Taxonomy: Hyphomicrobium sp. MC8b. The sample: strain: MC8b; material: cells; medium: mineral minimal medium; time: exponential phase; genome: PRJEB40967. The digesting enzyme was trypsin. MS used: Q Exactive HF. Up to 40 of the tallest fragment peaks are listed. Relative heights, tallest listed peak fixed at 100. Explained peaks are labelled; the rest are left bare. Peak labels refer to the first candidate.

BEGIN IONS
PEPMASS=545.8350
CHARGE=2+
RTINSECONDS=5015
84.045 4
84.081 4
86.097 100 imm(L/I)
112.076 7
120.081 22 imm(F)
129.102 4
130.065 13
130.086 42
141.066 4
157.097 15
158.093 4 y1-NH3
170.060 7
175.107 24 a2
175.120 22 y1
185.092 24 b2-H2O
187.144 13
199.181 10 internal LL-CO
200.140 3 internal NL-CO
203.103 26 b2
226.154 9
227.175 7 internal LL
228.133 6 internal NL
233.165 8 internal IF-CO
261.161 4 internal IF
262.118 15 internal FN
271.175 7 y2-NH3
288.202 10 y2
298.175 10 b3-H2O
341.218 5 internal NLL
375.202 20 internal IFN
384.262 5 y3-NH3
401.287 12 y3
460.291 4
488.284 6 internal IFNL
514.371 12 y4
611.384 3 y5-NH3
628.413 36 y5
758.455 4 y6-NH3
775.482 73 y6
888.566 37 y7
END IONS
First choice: TTIFNLLLR
Confidence: 0.99
Modified residues: none
Error: +0.7 ppm
Intensity explained: 81%
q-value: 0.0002
Order not fixed by the main ion series: none